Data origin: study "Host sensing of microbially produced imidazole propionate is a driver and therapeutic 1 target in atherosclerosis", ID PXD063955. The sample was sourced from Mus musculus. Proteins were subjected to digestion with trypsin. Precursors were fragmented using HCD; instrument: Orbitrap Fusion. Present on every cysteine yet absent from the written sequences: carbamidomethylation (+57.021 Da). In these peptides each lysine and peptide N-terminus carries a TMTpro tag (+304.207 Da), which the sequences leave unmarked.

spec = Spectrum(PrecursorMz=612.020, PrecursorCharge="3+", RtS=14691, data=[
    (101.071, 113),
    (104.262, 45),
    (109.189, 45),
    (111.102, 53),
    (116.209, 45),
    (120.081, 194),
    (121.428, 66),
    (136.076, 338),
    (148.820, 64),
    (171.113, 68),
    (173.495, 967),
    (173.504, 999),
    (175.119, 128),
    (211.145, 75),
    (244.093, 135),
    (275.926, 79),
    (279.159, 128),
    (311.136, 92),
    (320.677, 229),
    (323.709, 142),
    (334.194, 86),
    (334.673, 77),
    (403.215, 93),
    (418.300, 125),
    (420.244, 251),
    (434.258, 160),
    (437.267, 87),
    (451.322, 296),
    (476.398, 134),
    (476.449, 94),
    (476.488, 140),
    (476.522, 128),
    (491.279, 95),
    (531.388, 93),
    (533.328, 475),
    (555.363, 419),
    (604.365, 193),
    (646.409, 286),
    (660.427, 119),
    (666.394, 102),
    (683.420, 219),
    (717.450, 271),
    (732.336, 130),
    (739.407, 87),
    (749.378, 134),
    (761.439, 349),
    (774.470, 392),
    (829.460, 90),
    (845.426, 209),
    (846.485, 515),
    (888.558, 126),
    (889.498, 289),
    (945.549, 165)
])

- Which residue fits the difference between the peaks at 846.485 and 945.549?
  Gap 99.064: valine (V), residue mass 99.068.

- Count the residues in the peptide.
  The peptide is 13 residues long.

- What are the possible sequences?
  DILDQVYQPLAVR
Confidence in the match: 99%
Not ruled out: none

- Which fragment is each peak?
  101.071 = Imm-Q, 136.076 = Imm-Y, 175.119 = y1, 420.244 = b1, 533.328 = b2, 555.363 = y5, 646.409 = b3, 666.394 = y6-NH3, 683.420 = y6, 761.439 = b4, 829.460 = y7-NH3, 846.485 = y7, 889.498 = b5, 945.549 = y8